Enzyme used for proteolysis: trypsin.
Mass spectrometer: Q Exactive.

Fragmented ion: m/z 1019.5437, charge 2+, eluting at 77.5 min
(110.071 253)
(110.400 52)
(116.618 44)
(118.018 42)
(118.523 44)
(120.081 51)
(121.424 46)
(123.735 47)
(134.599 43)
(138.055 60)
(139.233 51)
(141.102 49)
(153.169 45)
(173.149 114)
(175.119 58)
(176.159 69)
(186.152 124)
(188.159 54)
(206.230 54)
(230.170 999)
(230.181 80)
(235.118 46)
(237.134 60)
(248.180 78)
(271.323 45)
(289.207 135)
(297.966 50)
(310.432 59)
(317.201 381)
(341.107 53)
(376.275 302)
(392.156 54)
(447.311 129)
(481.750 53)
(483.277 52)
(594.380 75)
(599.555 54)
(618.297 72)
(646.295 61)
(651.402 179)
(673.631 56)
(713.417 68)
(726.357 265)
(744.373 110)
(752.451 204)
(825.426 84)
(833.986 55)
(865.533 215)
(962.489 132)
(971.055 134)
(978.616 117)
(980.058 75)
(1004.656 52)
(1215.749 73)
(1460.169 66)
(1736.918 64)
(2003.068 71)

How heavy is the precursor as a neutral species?
2037.073 Da. Working: subtract the proton mass 1.00728 from the m/z, then multiply by 2.

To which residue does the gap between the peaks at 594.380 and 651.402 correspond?
The peaks are 57.022 apart, matching glycine (G) with residue mass 57.021.

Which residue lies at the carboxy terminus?
Lysine, symbol K.

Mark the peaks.
376.28 (y1) | 447.31 (y2) | 594.38 (y3) | 651.40 (y4) | 752.45 (y5) | 865.53 (y6) | 978.62 (y7) | 317.20 (b1) | 483.28 (b3-H3PO4) | 726.36 (b6-H3PO4) | 825.43 (b7-H3PO4) | 962.49 (b8-H3PO4) | 481.75 (b8-H3PO4++) | 289.21 (a1) | 237.13 (internal VH) | 110.07 (immonium H) | 120.08 (immonium F) | 230.17 (intact tag)

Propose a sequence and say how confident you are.
[TMT6plex]-SPS[Phospho]AGDVHILTGFAK[TMT6plex]
Estimated confidence: high
Lower-ranked matches: [TMT6plex]-S[Phospho]PSAGDVHILTGFAK[TMT6plex], very low

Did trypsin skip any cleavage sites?
There are none.

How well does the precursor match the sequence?
Error in ppm: +1.3 (calculated m/z 1019.5424).

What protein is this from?
Phosphatidylinositide phosphatase SAC2 (INPP5F, Q9Y2H2), residues 940 to 954.

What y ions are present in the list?
y1, y2, y3, y4, y5, y6 and y7.